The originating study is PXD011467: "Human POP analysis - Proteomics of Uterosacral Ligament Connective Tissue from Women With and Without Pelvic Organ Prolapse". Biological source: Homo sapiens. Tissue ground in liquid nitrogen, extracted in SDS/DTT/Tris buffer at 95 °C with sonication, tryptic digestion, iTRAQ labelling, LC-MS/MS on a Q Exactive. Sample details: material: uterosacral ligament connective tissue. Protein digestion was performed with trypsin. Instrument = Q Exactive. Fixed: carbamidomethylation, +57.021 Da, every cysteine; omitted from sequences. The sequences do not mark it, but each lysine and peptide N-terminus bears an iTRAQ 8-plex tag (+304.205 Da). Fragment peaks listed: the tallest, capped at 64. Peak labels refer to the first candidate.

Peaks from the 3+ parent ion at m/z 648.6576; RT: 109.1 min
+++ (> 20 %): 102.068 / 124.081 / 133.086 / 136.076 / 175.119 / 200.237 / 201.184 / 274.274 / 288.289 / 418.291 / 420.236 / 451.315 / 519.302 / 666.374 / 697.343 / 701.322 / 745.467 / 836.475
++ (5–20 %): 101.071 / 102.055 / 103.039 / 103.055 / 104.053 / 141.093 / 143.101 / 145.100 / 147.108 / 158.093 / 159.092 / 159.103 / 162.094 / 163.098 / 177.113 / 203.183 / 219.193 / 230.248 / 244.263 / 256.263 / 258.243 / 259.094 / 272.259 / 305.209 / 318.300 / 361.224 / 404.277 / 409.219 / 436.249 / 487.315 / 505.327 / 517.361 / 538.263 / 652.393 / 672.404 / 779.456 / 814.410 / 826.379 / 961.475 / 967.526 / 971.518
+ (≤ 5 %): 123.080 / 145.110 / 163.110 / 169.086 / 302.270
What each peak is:
| m/z | ion |
|---|---|
| 175.119 | y1 |
| 697.343 | y6 |
| 826.379 | y7 |
| 418.291 | b1 |
| 505.327 | b2 |
| 652.393 | b3 |
| 971.518 | b6 |
| 158.093 | y1-17 |
| 487.315 | b2-18 |
| 102.055 | Imm-E |
| 305.209 | intact tag |
Candidate: ISFFDGFEGGFNFR, probability 85%
Modifications: only the fixed ones
Monoisotopic mass: 1942.9521 Da
Matched intensity: 16%
Bonds covered: 7 of 13
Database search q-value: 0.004
From protein: Laminin subunit alpha-4 (LAMA4, Q16363)
Protein's organism: Homo sapiens
Neutral mass: 1942.951 Da